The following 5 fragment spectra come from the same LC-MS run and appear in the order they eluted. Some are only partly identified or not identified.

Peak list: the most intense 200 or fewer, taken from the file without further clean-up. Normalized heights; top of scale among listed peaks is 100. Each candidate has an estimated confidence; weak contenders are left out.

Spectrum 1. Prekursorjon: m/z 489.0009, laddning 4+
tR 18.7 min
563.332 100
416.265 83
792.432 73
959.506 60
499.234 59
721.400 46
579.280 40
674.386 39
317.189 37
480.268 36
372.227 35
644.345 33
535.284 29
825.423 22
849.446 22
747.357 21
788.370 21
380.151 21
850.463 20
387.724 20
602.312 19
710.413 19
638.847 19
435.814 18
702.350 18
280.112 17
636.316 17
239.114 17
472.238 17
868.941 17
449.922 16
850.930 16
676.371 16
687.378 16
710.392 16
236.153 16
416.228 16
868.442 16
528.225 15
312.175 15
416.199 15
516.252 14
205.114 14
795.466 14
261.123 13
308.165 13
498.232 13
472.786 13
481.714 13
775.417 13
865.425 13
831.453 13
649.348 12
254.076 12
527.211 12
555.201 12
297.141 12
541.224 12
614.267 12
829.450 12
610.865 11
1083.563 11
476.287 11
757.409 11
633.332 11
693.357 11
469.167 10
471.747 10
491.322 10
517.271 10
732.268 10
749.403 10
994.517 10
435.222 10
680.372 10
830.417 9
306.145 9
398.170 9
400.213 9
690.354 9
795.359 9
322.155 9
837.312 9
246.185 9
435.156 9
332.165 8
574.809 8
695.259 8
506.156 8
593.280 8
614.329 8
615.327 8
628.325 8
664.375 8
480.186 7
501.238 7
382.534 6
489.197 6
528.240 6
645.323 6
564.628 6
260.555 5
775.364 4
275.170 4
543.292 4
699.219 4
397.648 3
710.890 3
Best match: AFSDNAAGPKPYAKPYAGK
ID confidence: very likely, 90%
Ion assignments:
- 275.170: y3
- 306.145: b3
- 449.922: y13³⁺
- 535.284: y5
- 638.847: y12²⁺
- 674.386: y13²⁺
- 994.517: y9
Apparently also in the isolation window: QGAGTFVAAR (2+, m/z 489.26): y3 317.189, y5 563.332, y6 664.375, y7 721.400, y8 792.432

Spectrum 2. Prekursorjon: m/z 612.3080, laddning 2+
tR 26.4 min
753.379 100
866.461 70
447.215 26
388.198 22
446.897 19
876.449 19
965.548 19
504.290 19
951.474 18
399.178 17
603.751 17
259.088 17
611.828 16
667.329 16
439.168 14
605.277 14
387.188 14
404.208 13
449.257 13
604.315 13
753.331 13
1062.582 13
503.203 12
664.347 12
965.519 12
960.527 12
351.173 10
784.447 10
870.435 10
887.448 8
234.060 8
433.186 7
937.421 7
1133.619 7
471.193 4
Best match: EEVISYVQEK
ID confidence: very likely, 90%
Ion assignments:
- 259.088: b2
- 387.188: y3-NH3
- 404.208: y3
- 753.379: y6
- 866.461: y7
- 965.519: y8

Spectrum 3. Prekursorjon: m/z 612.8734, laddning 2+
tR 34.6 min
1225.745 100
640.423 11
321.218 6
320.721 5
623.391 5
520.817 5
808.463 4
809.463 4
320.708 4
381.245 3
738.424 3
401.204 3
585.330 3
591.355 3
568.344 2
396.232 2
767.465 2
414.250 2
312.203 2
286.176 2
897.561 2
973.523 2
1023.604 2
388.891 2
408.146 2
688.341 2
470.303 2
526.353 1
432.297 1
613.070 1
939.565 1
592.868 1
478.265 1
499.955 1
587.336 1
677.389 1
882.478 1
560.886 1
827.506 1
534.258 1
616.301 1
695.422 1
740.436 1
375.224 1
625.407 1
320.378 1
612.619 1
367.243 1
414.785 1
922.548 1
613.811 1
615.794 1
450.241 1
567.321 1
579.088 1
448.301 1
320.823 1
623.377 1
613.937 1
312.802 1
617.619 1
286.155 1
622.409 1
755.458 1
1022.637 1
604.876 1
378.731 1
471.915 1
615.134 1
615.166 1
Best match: ALTLADPIRVR
ID confidence: very likely, 90%
Ion assignments:
- 286.176: b3
- 312.203: y5-NH3²⁺
- 320.721: y5²⁺
- 381.245: b4-H2O
- 401.204: internal-TLAD
- 470.303: b5
- 520.817: y9²⁺
- 526.353: y4-NH3
- 567.321: b6-H2O
- 568.344: y10-H2O²⁺
- 585.330: b6
- 623.391: y5-NH3
- 640.423: y5
- 738.424: y6-NH3
- 755.458: y6
- 808.463: y7-H2O
- 809.463: y7-H2O iso1
- 922.548: y8-NH3
- 939.565: y8
- 1022.637: y9-H2O
- 1023.604: y9-NH3

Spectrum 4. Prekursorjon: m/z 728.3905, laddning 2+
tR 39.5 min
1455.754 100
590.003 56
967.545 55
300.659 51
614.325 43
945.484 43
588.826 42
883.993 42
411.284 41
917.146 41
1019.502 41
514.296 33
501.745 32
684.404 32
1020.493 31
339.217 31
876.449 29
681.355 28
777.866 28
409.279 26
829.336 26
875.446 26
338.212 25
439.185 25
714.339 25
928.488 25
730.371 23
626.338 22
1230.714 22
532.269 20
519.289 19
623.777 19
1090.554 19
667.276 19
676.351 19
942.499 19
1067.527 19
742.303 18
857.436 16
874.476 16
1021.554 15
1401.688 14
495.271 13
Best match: [Gln->pyro-Glu]-QILVGSQAEAESIK
ID confidence: toss-up, 45%
Next best: [Gln->pyro-Glu]-QIIVGSQAEAESIK (toss-up, 45%)
I/L variants: identical fragment masses.
Ion assignments under the best match:
- 338.212: b3
- 501.745: y10-NH3²⁺
- 676.351: y6
- 730.371: y7-NH3
- 857.436: y8-H2O
- 875.446: y8
- 876.449: y8 iso1
- 1019.502: y10

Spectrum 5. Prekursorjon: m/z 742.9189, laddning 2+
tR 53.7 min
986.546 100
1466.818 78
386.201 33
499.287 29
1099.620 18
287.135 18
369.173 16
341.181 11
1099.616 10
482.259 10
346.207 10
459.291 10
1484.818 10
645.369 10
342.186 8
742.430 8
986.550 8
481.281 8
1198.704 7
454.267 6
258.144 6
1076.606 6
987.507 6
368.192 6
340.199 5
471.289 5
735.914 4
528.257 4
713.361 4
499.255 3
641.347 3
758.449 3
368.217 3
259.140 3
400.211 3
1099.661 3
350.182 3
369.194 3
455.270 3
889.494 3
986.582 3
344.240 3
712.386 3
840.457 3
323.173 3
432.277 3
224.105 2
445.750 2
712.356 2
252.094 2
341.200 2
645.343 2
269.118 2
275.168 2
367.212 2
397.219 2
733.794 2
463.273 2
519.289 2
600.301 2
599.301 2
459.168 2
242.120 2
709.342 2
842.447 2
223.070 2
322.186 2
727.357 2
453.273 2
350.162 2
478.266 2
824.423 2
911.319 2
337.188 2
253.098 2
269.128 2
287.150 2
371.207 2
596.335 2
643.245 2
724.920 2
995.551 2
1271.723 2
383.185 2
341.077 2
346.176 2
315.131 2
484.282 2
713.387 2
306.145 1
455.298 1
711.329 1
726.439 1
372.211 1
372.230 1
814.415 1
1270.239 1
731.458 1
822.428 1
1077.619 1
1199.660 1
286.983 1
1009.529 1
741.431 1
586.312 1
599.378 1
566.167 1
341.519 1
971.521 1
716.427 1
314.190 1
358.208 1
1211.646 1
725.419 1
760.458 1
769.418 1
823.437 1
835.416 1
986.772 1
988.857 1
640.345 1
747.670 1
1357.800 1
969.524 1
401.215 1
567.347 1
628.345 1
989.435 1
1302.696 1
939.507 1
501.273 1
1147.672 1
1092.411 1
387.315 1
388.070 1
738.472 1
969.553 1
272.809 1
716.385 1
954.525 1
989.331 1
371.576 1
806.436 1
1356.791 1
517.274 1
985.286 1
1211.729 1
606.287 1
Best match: QSAVIPMLWLAQK
ID confidence: near certain, 99%
Ion assignments:
- 258.144: y2-NH3
- 259.140: a3
- 269.128: b3-H2O
- 275.168: y2
- 287.135: b3
- 342.186: internal-IPM
- 346.207: y3
- 358.208: a4
- 368.192: b4-H2O
- 369.173: b4-NH3
- 369.194: b4-H2O iso1
- 371.207: internal-WLA
- 386.201: b4
- 455.270: internal-IPML
- 459.291: y4
- 471.289: a5
- 481.281: b5-H2O
- 482.259: b5-NH3
- 499.287: b5
- 596.335: b6
- 628.345: y5-NH3
- 641.347: internal-PMLWL
- 645.369: y5
- 712.386: internal-PMLWLA
- 713.387: internal-PMLWLA iso1
- 758.449: y6
- 840.457: b8
- 889.494: y7
- 969.524: y8-NH3
- 986.550: y8
- 1009.529: b9-NH3
- 1099.620: y9
- 1198.704: y10
- 1356.791: y12
- 1484.818: p

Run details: Origin (species): Caulobacter vibrioides NA1000. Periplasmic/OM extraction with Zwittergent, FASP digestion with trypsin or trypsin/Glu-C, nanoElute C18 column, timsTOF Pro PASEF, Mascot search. Experimental condition: strain: NA1000; medium: PYE. The sample was digested using trypsin. Mass spectrometer: timsTOF Pro.